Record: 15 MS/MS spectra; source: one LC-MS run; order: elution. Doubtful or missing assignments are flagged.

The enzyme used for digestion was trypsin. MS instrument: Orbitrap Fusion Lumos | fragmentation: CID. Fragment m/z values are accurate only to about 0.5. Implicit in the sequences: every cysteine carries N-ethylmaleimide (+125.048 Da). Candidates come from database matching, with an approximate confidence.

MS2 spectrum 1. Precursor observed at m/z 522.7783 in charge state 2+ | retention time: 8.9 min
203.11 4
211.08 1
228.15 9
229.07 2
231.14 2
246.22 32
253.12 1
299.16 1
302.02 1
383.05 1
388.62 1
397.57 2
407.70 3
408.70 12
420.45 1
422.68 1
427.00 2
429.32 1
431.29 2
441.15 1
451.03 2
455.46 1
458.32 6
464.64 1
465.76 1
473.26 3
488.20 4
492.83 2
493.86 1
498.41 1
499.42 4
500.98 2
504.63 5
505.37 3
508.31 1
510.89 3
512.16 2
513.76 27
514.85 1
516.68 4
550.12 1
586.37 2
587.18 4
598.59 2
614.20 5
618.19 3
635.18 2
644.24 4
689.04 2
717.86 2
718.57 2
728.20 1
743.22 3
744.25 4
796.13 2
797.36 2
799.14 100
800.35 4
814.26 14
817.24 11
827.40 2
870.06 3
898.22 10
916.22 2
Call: MVAERPDVK
Certainty: probable, 90%
Calculated mass: 1043.5434 Da
Ion assignments:
246.22 → y2 +VK
614.20 → y5 +RPD
743.22 → y6 +E
814.26 → y7 +A
407.70 → y7^2+
231.14 → b2 +MV
587.18 → b5 +AER
799.14 → b7 +PD
898.22 → b8 +V
228.15 → y2-18
203.11 → a2
513.76 → p-18^2+

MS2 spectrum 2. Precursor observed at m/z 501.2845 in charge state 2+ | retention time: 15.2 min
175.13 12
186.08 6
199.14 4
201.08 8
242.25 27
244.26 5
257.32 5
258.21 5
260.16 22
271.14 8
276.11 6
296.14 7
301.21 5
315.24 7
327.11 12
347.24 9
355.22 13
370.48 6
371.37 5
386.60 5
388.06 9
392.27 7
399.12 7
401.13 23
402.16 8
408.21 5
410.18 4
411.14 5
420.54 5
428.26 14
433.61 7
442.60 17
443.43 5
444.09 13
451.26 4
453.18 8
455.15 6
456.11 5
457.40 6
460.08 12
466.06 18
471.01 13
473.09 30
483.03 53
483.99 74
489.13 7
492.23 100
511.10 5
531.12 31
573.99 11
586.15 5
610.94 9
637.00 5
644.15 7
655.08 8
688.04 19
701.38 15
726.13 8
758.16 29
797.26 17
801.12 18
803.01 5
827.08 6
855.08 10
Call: LSISKDNPK
Certainty: probable, 85%
Close rivals: another sequence or form - unlikely, 15%
Calculated mass: 1000.5553 Da
Ion assignments:
473.09 → y4
688.04 → y6 +SK
801.12 → y7 +I
644.15 → b6
758.16 → b7 +N
855.08 → b8 +P
511.10 → b5-18
401.13 → b4 or y7^2+
492.23 → p-18^2+

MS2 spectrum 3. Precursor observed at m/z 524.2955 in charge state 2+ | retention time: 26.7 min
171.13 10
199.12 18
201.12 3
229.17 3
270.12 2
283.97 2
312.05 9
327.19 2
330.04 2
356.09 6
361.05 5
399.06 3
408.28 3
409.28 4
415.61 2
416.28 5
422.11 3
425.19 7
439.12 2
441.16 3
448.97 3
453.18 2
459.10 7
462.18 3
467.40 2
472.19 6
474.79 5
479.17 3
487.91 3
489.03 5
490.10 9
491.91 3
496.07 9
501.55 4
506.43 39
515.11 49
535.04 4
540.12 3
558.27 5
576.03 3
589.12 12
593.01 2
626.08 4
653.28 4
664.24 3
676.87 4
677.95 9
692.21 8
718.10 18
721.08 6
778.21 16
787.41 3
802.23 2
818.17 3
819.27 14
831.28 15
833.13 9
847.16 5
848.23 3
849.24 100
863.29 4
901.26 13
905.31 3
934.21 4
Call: VVAGGEIFQK
Certainty: confident, 98%
Calculated mass: 1046.5760 Da
Ion assignments:
422.11 → y3 +FQK
664.24 → y5 +EI
361.05 → y6^2+ +G
778.21 → y7 +G
849.24 → y8 +A
199.12 → b2 +VV
270.12 → b3 +A
626.08 → b7
901.26 → b9 +FQ
831.28 → y8-18
496.07 → b6-17
356.09 → a5
515.11 → p-18^2+

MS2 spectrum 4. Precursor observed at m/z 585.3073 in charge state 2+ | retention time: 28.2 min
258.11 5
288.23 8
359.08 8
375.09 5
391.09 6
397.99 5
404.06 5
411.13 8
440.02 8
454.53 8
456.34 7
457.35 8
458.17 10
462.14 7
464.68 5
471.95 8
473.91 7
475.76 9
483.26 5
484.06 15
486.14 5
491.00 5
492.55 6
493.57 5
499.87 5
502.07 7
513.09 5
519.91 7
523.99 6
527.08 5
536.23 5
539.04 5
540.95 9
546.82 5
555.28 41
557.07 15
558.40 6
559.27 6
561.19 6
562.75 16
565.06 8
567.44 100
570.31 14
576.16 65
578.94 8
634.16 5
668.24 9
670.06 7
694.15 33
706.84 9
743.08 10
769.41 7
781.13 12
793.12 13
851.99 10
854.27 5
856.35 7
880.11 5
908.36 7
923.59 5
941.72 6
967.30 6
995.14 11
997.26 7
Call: SGLMLIDQHR
Certainty: probable, 85%
Close rivals: another sequence or form - unlikely, 15%
Calculated mass: 1168.6023 Da
Ion assignments:
440.02 → y3 +QHR
555.28 → y4 +D
668.24 → y5 +I
781.13 → y6 +L
258.11 → b3 +SGL
502.07 → b5 +ML
995.14 → b9
484.06 → b5-18
576.16 → p-18^2+

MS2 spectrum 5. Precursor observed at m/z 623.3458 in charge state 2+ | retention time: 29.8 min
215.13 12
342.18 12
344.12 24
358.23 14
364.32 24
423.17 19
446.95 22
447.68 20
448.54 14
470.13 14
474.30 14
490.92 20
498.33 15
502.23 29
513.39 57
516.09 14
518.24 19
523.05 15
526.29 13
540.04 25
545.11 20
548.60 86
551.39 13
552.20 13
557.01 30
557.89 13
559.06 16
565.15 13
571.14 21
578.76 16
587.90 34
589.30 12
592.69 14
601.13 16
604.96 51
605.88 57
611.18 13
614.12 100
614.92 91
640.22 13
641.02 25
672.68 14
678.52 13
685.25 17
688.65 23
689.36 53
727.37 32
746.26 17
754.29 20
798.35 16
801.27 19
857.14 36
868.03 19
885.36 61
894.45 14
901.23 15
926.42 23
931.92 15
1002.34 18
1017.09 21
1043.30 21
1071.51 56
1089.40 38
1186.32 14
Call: RYQIQPVWR
Certainty: probable, 95%
Calculated mass: 1244.6778 Da
Ion assignments:
685.25 → y5
798.35 → y6 +I
926.42 → y7 +Q
1089.40 → y8 +Y
689.36 → b5
885.36 → b7 +PV
1071.51 → b8 +W
344.12 → y2-17
614.12 → p-18^2+

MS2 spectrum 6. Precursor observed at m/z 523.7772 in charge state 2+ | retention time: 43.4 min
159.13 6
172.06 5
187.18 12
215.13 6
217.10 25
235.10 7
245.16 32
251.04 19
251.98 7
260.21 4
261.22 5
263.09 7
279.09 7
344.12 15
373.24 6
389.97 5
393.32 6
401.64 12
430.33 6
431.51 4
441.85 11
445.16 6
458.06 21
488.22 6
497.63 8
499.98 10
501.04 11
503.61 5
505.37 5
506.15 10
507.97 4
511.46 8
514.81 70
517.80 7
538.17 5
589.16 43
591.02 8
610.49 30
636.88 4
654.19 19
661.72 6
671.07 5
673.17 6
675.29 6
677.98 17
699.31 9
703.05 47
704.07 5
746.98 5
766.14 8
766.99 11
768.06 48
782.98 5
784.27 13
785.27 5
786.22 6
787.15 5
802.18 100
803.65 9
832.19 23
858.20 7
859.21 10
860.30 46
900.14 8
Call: MIVNPVSMR
Certainty: possible, 60%
Close rivals: another sequence or form - possible, 40%
Ion assignments:
589.16 → y5
703.05 → y6 +N
802.18 → y7 +V
401.64 → y7^2+
245.16 → b2 +MI
344.12 → b3 +V
458.06 → b4 +N
654.19 → b6 +PV
784.27 → y7-18
538.17 → b5-17
217.10 → a2
514.81 → p-18^2+
704.07 → y6 isotope

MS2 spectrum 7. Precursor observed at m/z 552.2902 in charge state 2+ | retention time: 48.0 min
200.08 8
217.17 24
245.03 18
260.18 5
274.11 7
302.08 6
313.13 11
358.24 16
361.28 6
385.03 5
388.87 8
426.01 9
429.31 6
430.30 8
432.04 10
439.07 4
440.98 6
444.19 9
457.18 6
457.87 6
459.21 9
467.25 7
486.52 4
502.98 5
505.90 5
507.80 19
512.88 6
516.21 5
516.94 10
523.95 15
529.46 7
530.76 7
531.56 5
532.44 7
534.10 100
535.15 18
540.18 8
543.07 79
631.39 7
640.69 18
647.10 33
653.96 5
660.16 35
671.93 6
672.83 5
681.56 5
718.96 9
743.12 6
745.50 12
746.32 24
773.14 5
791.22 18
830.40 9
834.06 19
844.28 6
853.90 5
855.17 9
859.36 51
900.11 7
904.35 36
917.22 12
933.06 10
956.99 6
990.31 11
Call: no confident match

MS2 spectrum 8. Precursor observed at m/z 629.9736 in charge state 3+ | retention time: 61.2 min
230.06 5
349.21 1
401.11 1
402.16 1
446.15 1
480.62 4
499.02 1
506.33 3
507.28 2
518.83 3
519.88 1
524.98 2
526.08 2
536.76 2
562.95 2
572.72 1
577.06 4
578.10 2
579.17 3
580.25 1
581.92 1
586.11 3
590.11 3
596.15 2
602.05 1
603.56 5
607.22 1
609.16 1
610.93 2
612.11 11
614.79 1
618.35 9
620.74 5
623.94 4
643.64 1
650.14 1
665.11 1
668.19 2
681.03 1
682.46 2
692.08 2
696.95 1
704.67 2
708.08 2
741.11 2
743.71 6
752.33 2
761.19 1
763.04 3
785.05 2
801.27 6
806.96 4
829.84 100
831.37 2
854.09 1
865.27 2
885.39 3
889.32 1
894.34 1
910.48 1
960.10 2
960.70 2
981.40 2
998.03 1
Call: TQGDAEDLSHALAFTSPK
Certainty: confident, 98%
Calculated mass: 1886.9010 Da
Ion assignments:
579.17 → y5
743.71 → y14^2+
801.27 → y15^2+ +D
829.84 → y16^2+ +G
230.06 → b2 +TQ
623.94 → p-18^3+
580.25 → y5 isotope

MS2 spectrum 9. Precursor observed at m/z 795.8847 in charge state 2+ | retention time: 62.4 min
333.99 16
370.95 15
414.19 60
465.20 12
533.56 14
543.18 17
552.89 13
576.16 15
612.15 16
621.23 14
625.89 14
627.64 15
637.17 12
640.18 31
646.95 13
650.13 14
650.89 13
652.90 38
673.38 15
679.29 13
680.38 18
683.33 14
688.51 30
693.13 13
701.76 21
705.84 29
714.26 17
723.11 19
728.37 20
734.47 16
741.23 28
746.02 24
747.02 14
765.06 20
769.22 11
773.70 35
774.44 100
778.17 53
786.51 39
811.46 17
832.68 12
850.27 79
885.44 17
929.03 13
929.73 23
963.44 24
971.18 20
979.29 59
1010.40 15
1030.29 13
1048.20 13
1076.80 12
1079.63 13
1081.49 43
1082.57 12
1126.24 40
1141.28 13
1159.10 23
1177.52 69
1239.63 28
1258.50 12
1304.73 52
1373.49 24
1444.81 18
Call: STYLFEGSYEPVAK
Certainty: confident, 99%
Calculated mass: 1589.7613 Da
Ion assignments:
414.19 → y4
543.18 → y5 +E
850.27 → y8 +GSY
979.29 → y9 +E
1126.24 → y10 +F
1239.63 → y11 +L
701.76 → y12^2+ +Y
465.20 → b4
612.15 → b5 +F
741.23 → b6 +E
885.44 → b8 +GS
1048.20 → b9 +Y
1177.52 → b10 +E
1373.49 → b12 +PV
333.99 → b3-18
723.11 → b6-18
1030.29 → b9-18
786.51 → p-18^2+

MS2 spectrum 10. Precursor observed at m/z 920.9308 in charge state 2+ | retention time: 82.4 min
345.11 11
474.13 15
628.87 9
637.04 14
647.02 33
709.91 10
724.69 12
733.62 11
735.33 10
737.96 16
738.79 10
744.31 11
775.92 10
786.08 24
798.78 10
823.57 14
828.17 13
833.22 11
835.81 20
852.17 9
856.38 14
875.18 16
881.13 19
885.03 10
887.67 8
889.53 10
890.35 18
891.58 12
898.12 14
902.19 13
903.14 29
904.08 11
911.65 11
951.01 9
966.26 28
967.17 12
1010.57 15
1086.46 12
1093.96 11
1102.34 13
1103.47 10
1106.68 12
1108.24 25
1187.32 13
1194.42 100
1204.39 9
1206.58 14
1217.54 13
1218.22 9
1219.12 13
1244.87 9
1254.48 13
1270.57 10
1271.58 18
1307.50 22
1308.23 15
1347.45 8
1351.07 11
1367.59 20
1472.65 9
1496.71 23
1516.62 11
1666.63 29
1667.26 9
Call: GAYELLCNNTYEGIR
Certainty: confident, 99%
Calculated mass: 1839.8461 Da
Ion assignments:
345.11 → y3 +GIR
474.13 → y4 +E
637.04 → y5 +Y
852.17 → y7 +NT
966.26 → y8 +N
1194.42 → y9 +C
1307.50 → y10 +L
647.02 → b6
875.18 → b7 +C
1204.39 → b10 +NNT
1367.59 → b11 +Y
1496.71 → b12 +E
1666.63 → b14 +GI
1187.32 → b10-17
911.65 → p-18^2+
967.17 → y8 isotope

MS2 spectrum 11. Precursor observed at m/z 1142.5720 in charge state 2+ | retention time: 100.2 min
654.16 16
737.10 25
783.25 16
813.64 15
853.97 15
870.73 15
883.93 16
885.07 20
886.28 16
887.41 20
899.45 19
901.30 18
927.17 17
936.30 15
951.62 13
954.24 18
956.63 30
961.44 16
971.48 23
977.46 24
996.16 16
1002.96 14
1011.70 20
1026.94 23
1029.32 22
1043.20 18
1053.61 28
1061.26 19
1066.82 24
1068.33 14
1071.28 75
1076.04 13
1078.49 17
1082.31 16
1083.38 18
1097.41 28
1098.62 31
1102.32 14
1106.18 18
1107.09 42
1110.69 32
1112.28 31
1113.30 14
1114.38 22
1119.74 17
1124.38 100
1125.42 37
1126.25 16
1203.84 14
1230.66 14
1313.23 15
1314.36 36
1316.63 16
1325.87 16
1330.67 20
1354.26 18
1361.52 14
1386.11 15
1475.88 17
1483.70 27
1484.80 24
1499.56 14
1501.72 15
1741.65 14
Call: no reliable match

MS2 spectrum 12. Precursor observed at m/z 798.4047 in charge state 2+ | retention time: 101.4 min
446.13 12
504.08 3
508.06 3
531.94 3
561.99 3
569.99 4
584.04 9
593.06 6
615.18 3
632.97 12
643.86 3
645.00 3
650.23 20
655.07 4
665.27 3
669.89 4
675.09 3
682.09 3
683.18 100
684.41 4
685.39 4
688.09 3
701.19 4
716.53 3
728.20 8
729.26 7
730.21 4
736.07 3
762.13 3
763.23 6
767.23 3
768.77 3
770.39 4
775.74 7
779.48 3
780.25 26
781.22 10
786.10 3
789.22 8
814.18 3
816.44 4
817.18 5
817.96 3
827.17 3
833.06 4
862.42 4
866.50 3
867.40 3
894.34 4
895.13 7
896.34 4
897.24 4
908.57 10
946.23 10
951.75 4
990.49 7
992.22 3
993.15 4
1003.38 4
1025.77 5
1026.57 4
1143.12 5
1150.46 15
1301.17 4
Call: TDFELQVIGFPSSR
Certainty: likely, 80%
Close rivals: another sequence or form - unlikely, 20%
Ion assignments:
446.13 → y4
593.06 → y5 +F
650.23 → y6 +G
763.23 → y7 +I
862.42 → y8 +V
990.49 → y9 +Q
946.23 → b8
1003.38 → b9 +G
1150.46 → b10 +F
789.22 → p-18^2+

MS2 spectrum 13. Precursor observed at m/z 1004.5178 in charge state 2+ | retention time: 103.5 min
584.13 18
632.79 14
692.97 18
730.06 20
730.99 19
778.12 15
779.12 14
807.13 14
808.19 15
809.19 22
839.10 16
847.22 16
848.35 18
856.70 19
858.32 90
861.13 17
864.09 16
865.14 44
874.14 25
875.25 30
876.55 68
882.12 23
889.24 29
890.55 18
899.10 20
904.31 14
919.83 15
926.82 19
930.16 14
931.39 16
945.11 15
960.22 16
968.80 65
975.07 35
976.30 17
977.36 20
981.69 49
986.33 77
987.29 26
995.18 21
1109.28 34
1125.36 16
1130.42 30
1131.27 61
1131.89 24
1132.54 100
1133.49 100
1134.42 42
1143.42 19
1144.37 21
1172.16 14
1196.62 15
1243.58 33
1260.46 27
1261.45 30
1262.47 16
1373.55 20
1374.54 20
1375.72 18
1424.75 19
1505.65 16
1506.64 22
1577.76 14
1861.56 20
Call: no reliable match

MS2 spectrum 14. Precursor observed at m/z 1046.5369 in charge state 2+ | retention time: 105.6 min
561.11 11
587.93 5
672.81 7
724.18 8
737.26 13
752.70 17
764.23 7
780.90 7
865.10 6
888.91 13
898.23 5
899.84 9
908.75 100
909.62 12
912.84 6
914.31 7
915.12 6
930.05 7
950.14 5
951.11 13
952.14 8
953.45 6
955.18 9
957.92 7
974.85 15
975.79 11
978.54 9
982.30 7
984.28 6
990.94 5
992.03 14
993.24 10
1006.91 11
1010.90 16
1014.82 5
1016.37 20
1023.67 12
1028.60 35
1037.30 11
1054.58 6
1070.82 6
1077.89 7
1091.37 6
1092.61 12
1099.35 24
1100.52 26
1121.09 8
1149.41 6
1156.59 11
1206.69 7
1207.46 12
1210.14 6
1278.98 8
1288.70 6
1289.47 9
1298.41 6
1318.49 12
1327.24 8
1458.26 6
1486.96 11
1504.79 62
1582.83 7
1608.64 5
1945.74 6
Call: QFPSQPTNTLLQNLTFDK
Certainty: probable, 95%
Calculated mass: 2091.0637 Da
Ion assignments:
737.26 → y6
978.54 → y8 +LQ
1504.79 → y13
908.75 → y16^2+ +PSQ
1582.83 → b14
1288.70 → y11-18
1037.30 → p-18^2+

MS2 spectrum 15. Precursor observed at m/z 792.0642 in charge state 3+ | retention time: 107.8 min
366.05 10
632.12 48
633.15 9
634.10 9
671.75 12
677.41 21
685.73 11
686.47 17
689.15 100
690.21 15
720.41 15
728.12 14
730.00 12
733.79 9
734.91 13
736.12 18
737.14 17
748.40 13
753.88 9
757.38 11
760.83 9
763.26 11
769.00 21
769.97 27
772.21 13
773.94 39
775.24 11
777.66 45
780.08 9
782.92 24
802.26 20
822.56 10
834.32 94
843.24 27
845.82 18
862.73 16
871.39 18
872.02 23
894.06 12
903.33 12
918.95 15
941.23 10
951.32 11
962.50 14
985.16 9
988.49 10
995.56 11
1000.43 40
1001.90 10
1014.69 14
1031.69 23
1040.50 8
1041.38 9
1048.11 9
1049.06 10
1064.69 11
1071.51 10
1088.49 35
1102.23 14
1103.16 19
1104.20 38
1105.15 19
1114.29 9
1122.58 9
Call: VGAEAEFTGHMLEVTLGPGMLSK
Certainty: possible, 55%
Close rivals: another sequence or form - possible, 45%
Ion assignments:
632.12 → y6
689.15 → y7 +G
802.26 → y8 +L
903.33 → y9 +T
736.12 → b14^2+
843.24 → b16^2+ +TL
872.02 → b17^2+ +G
1000.43 → y19-18^2+
777.66 → b15-18^2+
834.32 → b16-18^2+ or a9
633.15 → y6 isotope
690.21 → y7 isotope